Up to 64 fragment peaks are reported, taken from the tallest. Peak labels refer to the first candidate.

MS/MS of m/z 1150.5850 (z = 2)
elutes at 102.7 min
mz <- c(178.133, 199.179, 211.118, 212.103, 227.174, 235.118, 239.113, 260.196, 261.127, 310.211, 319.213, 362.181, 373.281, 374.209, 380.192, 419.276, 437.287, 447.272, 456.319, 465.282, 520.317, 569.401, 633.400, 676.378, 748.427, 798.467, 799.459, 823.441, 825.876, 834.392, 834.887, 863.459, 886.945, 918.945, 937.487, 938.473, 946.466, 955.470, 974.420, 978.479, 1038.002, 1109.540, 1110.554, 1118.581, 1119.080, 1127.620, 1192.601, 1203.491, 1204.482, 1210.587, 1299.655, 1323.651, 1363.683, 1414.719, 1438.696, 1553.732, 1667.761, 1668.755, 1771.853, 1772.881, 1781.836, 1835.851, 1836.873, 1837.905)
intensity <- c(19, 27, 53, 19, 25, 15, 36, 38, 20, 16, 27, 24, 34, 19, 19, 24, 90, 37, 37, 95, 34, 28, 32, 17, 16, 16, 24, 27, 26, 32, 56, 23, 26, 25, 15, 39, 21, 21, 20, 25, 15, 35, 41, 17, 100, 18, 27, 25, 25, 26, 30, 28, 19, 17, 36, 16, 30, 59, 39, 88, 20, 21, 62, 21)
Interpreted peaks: 260.196 -> y2, 373.281 -> y3, 520.317 -> y4, 633.400 -> y5, 748.427 -> y6, 863.459 -> y7, 978.479 -> y8, 1192.601 -> y10, 1363.683 -> y12, 227.174 -> b2, 465.282 -> b4, 676.378 -> b6, 823.441 -> b7, 937.487 -> b8, 1667.761 -> b15, 834.392 -> b15^2, 456.319 -> y4-64, 569.401 -> y5-64, 799.459 -> y7-64, 310.211 -> b3-18, 447.272 -> b4-18, 825.876 -> b15-17^2, 199.179 -> a2, 437.287 -> a4, 1118.581 -> precursor-64^2, 374.209 -> int IM[+15.9949]L, 834.887 -> b15^2 M+1, 1668.755 -> b15 M+1
Best candidate: IITHPNFNGNTLDN[+0.9840]DIM[+15.9949]LIK, probability 0.45 or IITHPNFNGN[+0.9840]TLDNDIM[+15.9949]LIK, probability 0.40 or IITHPNFN[+0.9840]GNTLDNDIM[+15.9949]LIK, probability 0.10
Taxon: Sus scrofa | Measured neutral mass: 2299.155 Da

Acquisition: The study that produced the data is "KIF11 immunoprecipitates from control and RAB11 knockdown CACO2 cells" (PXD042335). The sample is from Homo sapiens. Sample details: strain: Caco2; material: cell lysate immunoprecipitate. Proteins were proteolysed with trypsin. How were the spectra acquired? On Q Exactive HF, using HCD.